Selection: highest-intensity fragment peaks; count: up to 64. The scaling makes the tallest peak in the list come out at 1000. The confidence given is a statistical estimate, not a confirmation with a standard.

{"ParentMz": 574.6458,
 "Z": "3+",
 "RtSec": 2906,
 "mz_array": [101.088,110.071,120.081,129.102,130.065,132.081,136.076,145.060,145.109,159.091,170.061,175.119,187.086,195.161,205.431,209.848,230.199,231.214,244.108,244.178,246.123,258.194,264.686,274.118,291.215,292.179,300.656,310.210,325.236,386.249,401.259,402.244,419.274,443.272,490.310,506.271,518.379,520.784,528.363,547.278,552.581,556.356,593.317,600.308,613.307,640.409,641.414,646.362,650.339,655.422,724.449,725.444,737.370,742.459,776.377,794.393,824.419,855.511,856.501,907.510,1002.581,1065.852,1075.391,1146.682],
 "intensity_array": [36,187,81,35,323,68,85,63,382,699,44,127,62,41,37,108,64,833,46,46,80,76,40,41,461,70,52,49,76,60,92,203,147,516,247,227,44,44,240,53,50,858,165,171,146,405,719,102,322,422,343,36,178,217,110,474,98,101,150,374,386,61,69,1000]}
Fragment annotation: 291.215: y1 +K[iTRAQ4plex] | 419.274: y2 +Q | 490.310: y3 +A | 593.317: y4 +C | 650.339: y5 +G | 737.370: y6 +S | 794.393: y7 +G | 258.194: b1 +[iTRAQ4plex]-L | 386.249: b2 +Q | 443.272: b3 +G | 556.356: b4 +I | 655.422: b5 +V | 742.459: b6 +S | 401.259: y2-H2O | 402.244: y2-NH3 | 776.377: y7-H2O | 724.449: b6-H2O | 230.199: a1 | 528.363: a4 | 145.060: int. GS | 244.108: int. WG | 246.123: int. SW-CO | 274.118: int. SW | 159.091: W immonium | 145.109: whole tag
Best hit: [iTRAQ4plex]-LQGIVSWGSGCAQK[iTRAQ4plex] (secure)
PTMs: an iTRAQ 4-plex tag on the N-terminus and an iTRAQ 4-plex tag on K14
Formula: C70[13C]6H124N20[15N]2O21S
Matched intensity: 50%
Bonds covered: 13 of 13
Protein's organism: Bos taurus
Precursor neutral mass: 1720.916 Da

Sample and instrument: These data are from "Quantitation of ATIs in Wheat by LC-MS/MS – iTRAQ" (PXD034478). The study's record names Triticum aestivum and Triticum turgidum subsp. durum. The digest was prepared with trypsin. Mass spectrometer: Q Exactive HF.